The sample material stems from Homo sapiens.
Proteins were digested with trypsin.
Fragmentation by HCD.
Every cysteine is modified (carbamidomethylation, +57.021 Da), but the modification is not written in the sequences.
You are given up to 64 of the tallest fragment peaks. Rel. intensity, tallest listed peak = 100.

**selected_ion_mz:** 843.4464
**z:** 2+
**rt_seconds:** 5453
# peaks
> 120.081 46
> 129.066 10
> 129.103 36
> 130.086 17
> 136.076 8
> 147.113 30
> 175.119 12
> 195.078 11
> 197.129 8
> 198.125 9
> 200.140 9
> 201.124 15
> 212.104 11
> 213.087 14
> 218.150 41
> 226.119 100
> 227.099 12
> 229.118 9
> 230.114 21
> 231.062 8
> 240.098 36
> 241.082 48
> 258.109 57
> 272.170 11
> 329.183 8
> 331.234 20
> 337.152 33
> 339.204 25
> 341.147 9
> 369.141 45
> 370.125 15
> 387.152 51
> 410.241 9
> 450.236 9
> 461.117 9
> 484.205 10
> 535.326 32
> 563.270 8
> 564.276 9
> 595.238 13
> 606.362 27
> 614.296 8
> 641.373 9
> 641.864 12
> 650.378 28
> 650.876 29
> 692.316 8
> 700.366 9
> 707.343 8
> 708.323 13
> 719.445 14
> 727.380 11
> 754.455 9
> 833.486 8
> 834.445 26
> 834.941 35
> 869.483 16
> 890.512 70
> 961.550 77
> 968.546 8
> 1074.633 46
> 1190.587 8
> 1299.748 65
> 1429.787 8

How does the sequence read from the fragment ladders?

With m/z 843.4464 and charge 2+, the precursor has a neutral mass of 1684.878 Da.

y series, read from the C-terminus, beginning at water plus a proton (19.018):
y1 147.113: +128.095 = K
y2 218.150: +71.037 = A
y3 331.234: +113.084 = L/I
y5 535.326: +204.092 = tentatively F + G, order unknown
y6 606.362: +71.036 = A
y7 719.445: +113.083 = L/I
y8 833.486: +114.041 = N
y9 890.512: +57.026 = G
y10 961.550: +71.038 = A
y11 1074.633: +113.083 = L/I
y13 1299.748: +225.115 = tentatively P + Q, order unknown
From the last y ion to the whole peptide (MH+): 386.14 = a gap that this step does not resolve

Beginning at a proton (1.007), read the b ions from the N-terminus:
b2 258.109: +257.102 = tentatively A + W, or C(+57.02) + P, or E + Q, order unknown
b3 387.152: +129.043 = E
b4 484.205: +97.053 = P

b 484.205 plus y 1074.633 differs from the neutral mass plus two protons by 128.05 = Q

Together the steps give (257.102 Da)EPQLAGNLA(204.092 Da)LAK, with each open stretch written as its mass. Mass does not tell L from I, so L stands for either.

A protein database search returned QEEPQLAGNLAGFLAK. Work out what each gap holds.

- QE: calculated 257.101, observed 257.102
- GF: calculated 204.090, observed 204.092
Calculated mass 1684.878 Da; observed 1684.878 Da.

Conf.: firm, 99%
Explained peaks: {"120.081": "Imm-F", "129.066": "int(AG)", "129.103": "y(1)-18", "130.086": "y(1)-17", "147.113": "y(1)", "198.125": "int(PQ-28)", "200.140": "y(2)-18", "201.124": "y(2)-17", "218.150": "y(2)", "226.119": "int(PQ)", "230.114": "a(2)", "240.098": "b(2)-18", "241.082": "b(2)-17", "258.109": "b(2)", "331.234": "y(3)", "339.204": "int(PQL)", "369.141": "b(3)-18", "370.125": "b(3)-17", "387.152": "b(3)", "410.241": "int(PQLA)", "484.205": "b(4)", "535.326": "y(5)", "595.238": "b(5)-17", "606.362": "y(6)", "641.864": "y(13)-17(2+)", "650.378": "y(13)(2+)", "650.876": "y(13)(2+) M+1", "707.343": "b(6)-18", "708.323": "b(6)-17", "719.445": "y(7)", "833.486": "y(8)", "834.445": "parent-18(2+)", "834.941": "parent-17(2+)", "890.512": "y(9)", "961.550": "y(10)", "1074.633": "y(11)", "1190.587": "b(12)-18", "1299.748": "y(13)"}